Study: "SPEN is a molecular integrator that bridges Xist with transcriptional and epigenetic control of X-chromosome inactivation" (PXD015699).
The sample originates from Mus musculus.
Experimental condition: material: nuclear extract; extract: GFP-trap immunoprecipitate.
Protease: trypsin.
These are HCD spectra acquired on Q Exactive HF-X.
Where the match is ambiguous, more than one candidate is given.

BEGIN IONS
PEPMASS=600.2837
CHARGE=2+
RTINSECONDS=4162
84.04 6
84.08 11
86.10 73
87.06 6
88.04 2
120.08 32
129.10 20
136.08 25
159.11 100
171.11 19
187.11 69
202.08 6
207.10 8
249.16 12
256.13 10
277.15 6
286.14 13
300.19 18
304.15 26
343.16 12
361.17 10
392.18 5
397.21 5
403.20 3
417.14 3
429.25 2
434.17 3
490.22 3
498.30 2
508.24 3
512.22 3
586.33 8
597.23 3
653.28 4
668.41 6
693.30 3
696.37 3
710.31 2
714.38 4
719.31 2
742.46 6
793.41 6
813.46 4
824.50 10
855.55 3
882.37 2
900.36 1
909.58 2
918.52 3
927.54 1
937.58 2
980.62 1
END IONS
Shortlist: {"SVLYDNFGPTS": 0.99}
Monoisotopic mass: 1198.5506 Da; Explained intensity: 74%; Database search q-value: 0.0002; Protein: tRNA pseudouridine synthase-like 1 (Pusl1, A2ADA5); Order not fixed by the main ion series: S1-V2, Y4-N6, T10-S11
Annotated peaks: Imm-L/I at 86.10 | Imm-N at 87.06 | y1-18 at 88.04 | Imm-F at 120.08 | Imm-Y at 136.08 | a2 at 159.11 | b2 at 187.11 | y2 at 207.10 | int(LY-28) at 249.16 | int(GPT) at 256.13 | int(LY) at 277.15 | y3-18 at 286.14 | b3 at 300.19 | y3 at 304.15 | y4-18 at 343.16 | y4 at 361.17 | int(LYD) at 392.18 | int(FGPT) at 403.20 | int(DNFG) at 434.17 | y5 at 508.24 | y8-18 at 882.37 | y8 at 900.36